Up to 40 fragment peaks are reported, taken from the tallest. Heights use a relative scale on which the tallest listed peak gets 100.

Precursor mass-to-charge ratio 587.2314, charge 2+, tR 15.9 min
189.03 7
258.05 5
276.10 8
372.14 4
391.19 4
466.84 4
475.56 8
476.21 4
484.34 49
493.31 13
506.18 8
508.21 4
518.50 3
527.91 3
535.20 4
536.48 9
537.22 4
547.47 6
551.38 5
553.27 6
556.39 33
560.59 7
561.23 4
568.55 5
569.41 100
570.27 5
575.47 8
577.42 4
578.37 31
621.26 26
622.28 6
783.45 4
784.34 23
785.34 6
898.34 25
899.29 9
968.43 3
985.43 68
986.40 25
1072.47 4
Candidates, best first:
1) TSSNYDDDEK	99%
Modifications: none | Chemical formula: C46H68N12O24 | Precursor mass error: +1.1 ppm | Cleavages seen: 6 of 9 | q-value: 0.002 | Observed mass: 1172.448 Da
Annotation:
391.19: y3
506.18: y4
621.26: y5
784.34: y6
985.43: y8
493.31: y8++
1072.47: y9
189.03: b2
553.27: b5
968.43: y8-NH3
484.34: y8-H2O++
258.05: b3-H2O
372.14: b4-H2O
535.20: b5-H2O
898.34: y7 or b8
578.37: prec-H2O++
622.28: y5 13C
785.34: y6 13C
986.40: y8 13C

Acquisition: The sample was prepared from Homo sapiens. The sample: strain: HEK293 (protein source); material: recombinant deubiquitinated TOP2B protein, gel band; method: nano C18 LC-MS/MS, LTQ-Orbitrap Velos Pro, CID top-10. Digested with trypsin. Fragmented by CID. Low-resolution MS/MS; allow 0.5 m/z on fragment masses.